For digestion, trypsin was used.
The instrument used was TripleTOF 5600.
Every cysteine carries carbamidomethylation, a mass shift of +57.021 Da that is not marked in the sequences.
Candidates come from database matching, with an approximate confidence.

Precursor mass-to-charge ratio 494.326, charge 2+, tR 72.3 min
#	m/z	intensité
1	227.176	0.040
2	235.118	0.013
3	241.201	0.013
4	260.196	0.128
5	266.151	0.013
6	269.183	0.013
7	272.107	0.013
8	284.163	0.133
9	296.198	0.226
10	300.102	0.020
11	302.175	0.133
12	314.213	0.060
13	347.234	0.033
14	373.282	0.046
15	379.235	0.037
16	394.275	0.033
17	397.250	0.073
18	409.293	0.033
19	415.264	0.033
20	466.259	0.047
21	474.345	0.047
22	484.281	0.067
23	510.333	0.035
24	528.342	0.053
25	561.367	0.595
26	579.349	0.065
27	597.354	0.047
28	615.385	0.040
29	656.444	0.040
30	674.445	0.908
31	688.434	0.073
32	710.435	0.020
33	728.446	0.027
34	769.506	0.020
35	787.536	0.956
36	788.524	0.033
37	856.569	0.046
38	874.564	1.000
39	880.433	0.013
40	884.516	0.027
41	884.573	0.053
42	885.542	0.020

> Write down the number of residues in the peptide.
The peptide has 9 residues.

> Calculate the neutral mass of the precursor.
The m/z less the proton mass (1.00728), all multiplied by 2, is 986.637 Da.

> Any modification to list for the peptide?
No, nothing to report.

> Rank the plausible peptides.
LSLISTLLK [secure]

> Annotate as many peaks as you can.
227.18: internal LI | 260.20: y2 | 284.16: internal IST-H2O | 296.20: b3-H2O | 302.18: internal IST | 314.21: b3 | 373.28: y3 | 394.28: y7^2+ | 561.37: y5 | 597.35: b6-H2O | 656.44: y6-H2O | 674.45: y6 | 710.44: b7-H2O | 728.45: b7 | 769.51: y7-H2O | 787.54: y7 | 874.56: y8

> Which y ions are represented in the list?
y2, y3, y5, y6, y7 and y8.

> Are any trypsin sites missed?
There are none.

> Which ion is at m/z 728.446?
The peak at m/z 728.446 is b7: the first 7 residues (LSLISTL), charge 1+.